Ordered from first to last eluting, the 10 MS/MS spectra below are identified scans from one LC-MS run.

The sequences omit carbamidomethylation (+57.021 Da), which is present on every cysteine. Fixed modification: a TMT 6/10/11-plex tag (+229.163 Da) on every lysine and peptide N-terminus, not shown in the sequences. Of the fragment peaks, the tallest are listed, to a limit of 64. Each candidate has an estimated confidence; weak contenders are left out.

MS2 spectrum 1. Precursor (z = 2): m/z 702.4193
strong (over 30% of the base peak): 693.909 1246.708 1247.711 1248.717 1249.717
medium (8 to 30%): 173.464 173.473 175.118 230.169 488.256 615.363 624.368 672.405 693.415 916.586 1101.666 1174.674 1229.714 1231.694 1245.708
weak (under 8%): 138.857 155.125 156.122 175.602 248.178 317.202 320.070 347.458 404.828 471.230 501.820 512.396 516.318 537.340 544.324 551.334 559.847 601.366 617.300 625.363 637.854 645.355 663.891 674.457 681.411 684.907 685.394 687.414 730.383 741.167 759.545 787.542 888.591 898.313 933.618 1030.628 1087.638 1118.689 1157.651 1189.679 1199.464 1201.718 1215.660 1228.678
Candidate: SKIENAQR
Conf.: 0.99
Elemental formula: C54[13C]8H108N16[15N]2O18
Error: -4.1 ppm
Bond coverage: 7 of 7
Ions assigned:
175.118	y1
488.256	y4
617.300	y5
730.383	y6
1087.638	y7
544.324	y7 2+
317.202	b1
674.457	b2
787.542	b3
916.586	b4
1030.628	b5
1101.666	b6
551.334	b6 2+
1229.714	b7
615.363	b7 2+
471.230	y4-NH3
759.545	a3
888.591	a4
693.415	p-H2O 2+
693.909	p-NH3 2+
230.169	intact tag

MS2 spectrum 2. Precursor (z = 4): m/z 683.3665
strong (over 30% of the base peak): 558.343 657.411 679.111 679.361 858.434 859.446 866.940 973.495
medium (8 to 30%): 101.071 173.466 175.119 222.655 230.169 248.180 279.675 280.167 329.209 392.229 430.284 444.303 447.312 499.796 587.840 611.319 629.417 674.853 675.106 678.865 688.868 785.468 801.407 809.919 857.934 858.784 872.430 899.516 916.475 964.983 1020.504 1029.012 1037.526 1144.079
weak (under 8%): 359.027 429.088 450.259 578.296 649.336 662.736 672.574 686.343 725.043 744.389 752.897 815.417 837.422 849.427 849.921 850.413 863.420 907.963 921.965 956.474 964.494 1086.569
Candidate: SLQVQNVNNQSDKEEDRLR
Conf.: 0.99
Elemental formula: C107[13C]8H194N34[15N]2O40
Error: -3.4 ppm
Bond coverage: 13 of 18
Ions assigned:
175.119	y1
444.303	y3
222.655	y3 2+
280.167	y4 2+
587.840	y7 2+
392.229	y7 3+
688.868	y9 2+
752.897	y10 2+
809.919	y11 2+
866.940	y12 2+
578.296	y12 3+
916.475	y13 2+
611.319	y13 3+
973.495	y14 2+
649.336	y14 3+
1037.526	y15 2+
725.043	y16 3+
430.284	b2
558.343	b3
657.411	b4
785.468	b5
899.516	b6
1086.569	b15 2+
1144.079	b16 2+
744.389	y10-NH3 2+
801.407	y11-NH3 2+
857.934	y12-H2O 2+
858.434	y12-NH3 2+
907.963	y13-NH3 2+
964.494	y14-H2O 2+
964.983	y14-NH3 2+
1029.012	y15-NH3 2+
629.417	a4
678.865	p-H2O 4+
679.111	p-NH3 4+
101.071	Imm-Q
230.169	intact tag
679.361	p-NH3 4+ isotope

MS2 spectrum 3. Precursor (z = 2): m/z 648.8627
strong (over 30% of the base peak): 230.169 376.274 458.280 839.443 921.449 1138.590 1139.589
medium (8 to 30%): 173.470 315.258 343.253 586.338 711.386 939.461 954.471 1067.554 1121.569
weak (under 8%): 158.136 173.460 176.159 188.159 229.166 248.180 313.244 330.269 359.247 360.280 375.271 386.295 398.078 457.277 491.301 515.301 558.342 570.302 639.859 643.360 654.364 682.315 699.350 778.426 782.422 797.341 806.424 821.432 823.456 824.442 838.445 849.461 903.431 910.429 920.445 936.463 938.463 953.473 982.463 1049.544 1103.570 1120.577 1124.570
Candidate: IDGAGYDK
Conf.: 0.99
Elemental formula: C52[13C]8H95N11[15N]2O18
Error: -1.4 ppm
Bond coverage: 7 of 7
Ions assigned:
376.274	y1
491.301	y2
654.364	y3
711.386	y4
782.422	y5
839.443	y6
954.471	y7
343.253	b1
458.280	b2
515.301	b3
586.338	b4
643.360	b5
806.424	b6
921.449	b7
359.247	y1-NH3
821.432	y6-H2O
936.463	y7-H2O
903.431	b7-H2O
315.258	a1
558.342	a4
778.426	a6
639.859	p-H2O 2+
230.169	intact tag

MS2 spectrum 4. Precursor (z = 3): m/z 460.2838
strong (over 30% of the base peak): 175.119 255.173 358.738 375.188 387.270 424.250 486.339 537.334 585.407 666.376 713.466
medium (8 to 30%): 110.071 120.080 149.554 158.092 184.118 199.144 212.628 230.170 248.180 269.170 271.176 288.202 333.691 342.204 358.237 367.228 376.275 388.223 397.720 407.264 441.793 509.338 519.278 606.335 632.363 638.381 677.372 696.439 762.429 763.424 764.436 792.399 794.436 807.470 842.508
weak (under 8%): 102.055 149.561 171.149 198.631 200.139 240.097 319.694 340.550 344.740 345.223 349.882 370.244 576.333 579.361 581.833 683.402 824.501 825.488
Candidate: HGLEQVVVIR
Conf.: 0.99
Elemental formula: C59[13C]4H108N17[15N]O16
Error: +0.0 ppm
Bond coverage: 9 of 9
Ions assigned:
175.119	y1
288.202	y2
387.270	y3
486.339	y4
585.407	y5
713.466	y6
842.508	y7
367.228	b1
184.118	b1 2+
424.250	b2
212.628	b2 2+
537.334	b3
269.170	b3 2+
666.376	b4
333.691	b4 2+
794.436	b5
397.720	b5 2+
158.092	y1-NH3
271.176	y2-NH3
370.244	y3-NH3
696.439	y6-NH3
824.501	y7-H2O
825.488	y7-NH3
509.338	a3
638.381	a4
171.149	internal VV-CO
199.144	internal VV
102.055	Imm-E
110.071	Imm-H
230.170	intact tag

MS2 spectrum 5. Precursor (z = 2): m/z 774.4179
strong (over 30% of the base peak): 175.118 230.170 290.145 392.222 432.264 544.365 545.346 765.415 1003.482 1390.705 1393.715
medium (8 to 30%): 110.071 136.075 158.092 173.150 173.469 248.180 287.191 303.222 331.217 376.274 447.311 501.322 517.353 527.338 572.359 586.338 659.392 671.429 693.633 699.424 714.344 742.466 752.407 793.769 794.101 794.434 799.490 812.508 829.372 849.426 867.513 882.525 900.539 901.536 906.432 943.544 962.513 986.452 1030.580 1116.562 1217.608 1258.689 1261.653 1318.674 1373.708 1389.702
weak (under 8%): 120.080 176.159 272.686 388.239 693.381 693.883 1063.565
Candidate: GPTTILMSSQGAR
Conf.: 0.90
Elemental formula: C62[13C]4H115N18[15N]O21S
Error: -8.2 ppm
Bond coverage: 8 of 12
Ions assigned:
175.118	y1
849.426	y8
962.513	y9
1063.565	y10
1261.653	y12
287.191	b1
586.338	b4
699.424	b5
812.508	b6
943.544	b7
1030.580	b8
158.092	y1-NH3
671.429	a5
765.415	p-H2O 2+
230.170	intact tag
Probable co-eluting peptide: TTIPPQYLDDR (2+), giving y2 290.145, b2 432.264, b3 545.346, b6 867.513, y7 906.432, y8 1003.482, y9 1116.562, y10 1217.608, b9 1258.689, b10 1373.708

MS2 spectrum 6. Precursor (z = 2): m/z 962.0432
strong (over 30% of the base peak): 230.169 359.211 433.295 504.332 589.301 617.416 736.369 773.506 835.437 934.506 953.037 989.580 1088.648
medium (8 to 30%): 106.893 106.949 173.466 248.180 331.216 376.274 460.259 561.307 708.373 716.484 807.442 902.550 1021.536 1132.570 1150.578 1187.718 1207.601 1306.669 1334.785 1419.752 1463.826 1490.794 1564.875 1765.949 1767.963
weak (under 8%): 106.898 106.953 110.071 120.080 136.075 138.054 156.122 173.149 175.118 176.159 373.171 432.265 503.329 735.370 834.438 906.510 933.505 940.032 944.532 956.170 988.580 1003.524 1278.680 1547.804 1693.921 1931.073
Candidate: ETEFVVSEGVLAGK
Conf.: 0.99
Elemental formula: C81[13C]8H145N17[15N]2O27
Error: -2.5 ppm
Bond coverage: 13 of 13
Ions assigned:
376.274	y1
433.295	y2
504.332	y3
617.416	y4
716.484	y5
773.506	y6
902.550	y7
989.580	y8
1088.648	y9
1187.718	y10
1334.785	y11
1463.826	y12
1564.875	y13
359.211	b1
460.259	b2
589.301	b3
736.369	b4
835.437	b5
934.506	b6
1021.536	b7
1150.578	b8
1207.601	b9
1306.669	b10
1419.752	b11
1490.794	b12
1547.804	b13
1003.524	b7-H2O
1132.570	b8-H2O
331.216	a1
432.265	a2
561.307	a3
708.373	a4
807.442	a5
906.510	a6
1278.680	a10
953.037	p-H2O 2+
373.171	internal VSEG
120.080	Imm-F
230.169	intact tag

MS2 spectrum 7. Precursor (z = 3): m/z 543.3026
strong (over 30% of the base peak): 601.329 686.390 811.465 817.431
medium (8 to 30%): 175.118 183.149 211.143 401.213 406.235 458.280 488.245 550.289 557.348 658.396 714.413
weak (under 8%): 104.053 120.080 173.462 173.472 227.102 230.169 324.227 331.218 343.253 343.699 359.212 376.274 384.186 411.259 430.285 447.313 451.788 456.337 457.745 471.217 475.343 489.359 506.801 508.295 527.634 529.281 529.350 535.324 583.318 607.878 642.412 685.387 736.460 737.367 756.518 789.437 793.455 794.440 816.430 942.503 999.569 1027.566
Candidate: EVVEMPLLSPER
Conf.: 0.99
Elemental formula: C69[13C]4H123N16[15N]O22S
Error: +0.4 ppm
Bond coverage: 10 of 11
Ions assigned:
175.118	y1
401.213	y3
488.245	y4
601.329	y5
714.413	y6
811.465	y7
406.235	y7 2+
942.503	y8
359.212	b1
458.280	b2
557.348	b3
686.390	b4
817.431	b5
1027.566	b7
384.186	y3-NH3
471.217	y4-NH3
583.318	y5-H2O
793.455	y7-H2O
794.440	y7-NH3
331.218	a1
430.285	a2
529.350	a3
658.396	a4
789.437	a5
999.569	a7
183.149	internal PL-CO
211.143	internal PL
227.102	internal PE
324.227	internal PLL
411.259	internal PLLS
104.053	Imm-M
230.169	intact tag

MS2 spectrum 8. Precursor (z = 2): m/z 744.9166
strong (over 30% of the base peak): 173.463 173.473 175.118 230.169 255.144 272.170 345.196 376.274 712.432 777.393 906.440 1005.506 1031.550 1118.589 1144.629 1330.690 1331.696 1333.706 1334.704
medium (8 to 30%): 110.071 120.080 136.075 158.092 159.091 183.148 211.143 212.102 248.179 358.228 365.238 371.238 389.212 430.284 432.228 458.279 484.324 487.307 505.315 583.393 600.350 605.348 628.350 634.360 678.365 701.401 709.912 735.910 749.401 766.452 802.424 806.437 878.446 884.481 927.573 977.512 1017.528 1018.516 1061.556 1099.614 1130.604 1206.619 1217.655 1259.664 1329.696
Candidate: DLFGDEVIVPR
Conf.: 0.99
Elemental formula: C65[13C]4H110N15[15N]O20
Error: -0.0 ppm
Bond coverage: 9 of 10
Ions assigned:
175.118	y1
272.170	y2
371.238	y3
484.324	y4
583.393	y5
712.432	y6
884.481	y8
1031.550	y9
1144.629	y10
345.196	b1
458.279	b2
605.348	b3
777.393	b5
906.440	b6
1005.506	b7
1118.589	b8
1217.655	b9
158.092	y1-NH3
255.144	y2-NH3
430.284	a2
749.401	a5
878.446	a6
977.512	a7
735.910	p-H2O 2+
120.080	Imm-F
230.169	intact tag

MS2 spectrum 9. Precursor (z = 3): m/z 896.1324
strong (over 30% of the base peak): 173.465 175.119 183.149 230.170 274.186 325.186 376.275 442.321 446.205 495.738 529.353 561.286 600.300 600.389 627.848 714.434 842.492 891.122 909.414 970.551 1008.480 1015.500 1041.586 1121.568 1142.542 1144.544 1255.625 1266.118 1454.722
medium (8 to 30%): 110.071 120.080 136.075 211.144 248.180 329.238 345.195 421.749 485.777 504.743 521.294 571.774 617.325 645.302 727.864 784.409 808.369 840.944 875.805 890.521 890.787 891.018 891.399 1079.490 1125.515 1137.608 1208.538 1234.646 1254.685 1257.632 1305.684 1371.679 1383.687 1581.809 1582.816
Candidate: VLSANQQAPLNIESLM[+15.9949]DDIDVR
Conf.: 0.99
Elemental formula: C111[13C]4H193N30[15N]O40S
Error: -3.4 ppm
Bond coverage: 12 of 21
Ions assigned:
175.119	y1
274.186	y2
617.325	y5
1208.538	y10
329.238	b1
442.321	b2
529.353	b3
600.389	b4
714.434	b5
842.492	b6
970.551	b7
1041.586	b8
600.300	y5-NH3
1015.500	y9-CH4SO
1144.544	y10-CH4SO
1257.632	y11-CH4SO
1371.679	y12-CH4SO
1581.809	y14-CH4SO
325.186	internal PLN
230.170	intact tag
1582.816	y14-CH4SO isotope

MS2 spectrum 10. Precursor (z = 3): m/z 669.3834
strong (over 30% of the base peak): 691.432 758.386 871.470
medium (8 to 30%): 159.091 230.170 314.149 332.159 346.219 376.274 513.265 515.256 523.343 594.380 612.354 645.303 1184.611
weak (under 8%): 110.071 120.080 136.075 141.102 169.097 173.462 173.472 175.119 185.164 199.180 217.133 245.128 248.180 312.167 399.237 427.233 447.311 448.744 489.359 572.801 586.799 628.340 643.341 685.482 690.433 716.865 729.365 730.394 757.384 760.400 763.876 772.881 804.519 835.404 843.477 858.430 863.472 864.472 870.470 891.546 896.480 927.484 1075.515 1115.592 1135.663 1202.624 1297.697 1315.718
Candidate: DNGEILPFSIPAFK
Conf.: 0.99
Elemental formula: C89[13C]8H150N18[15N]2O25
Error: -0.3 ppm
Bond coverage: 9 of 13
Ions assigned:
376.274	y1
523.343	y2
594.380	y3
691.432	y4
346.219	y4 2+
804.519	y5
891.546	y6
1135.663	y8
645.303	b4
758.386	b5
871.470	b6
1115.592	b8
1202.624	b9
1315.718	b10
1184.611	b9-H2O
1297.697	b10-H2O
730.394	a5
843.477	a6
141.102	internal PA-CO
169.097	internal PA
217.133	internal PF-CO
245.128	internal PF
314.149	internal PFS-H2O
332.159	internal PFS
120.080	Imm-F
230.170	intact tag

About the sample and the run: The analysed material came from Thermochaetoides thermophila. Recorded for this sample: strain: CGMCC 3.17990; material: mycelium; medium: CCM medium; time: 3 days growth; temperature: 30, 50 and 55 °C mixed in one TMT set; fraction: 12. Proteins were cut into peptides with trypsin. Fragmentation: HCD; instrument: Q Exactive Plus.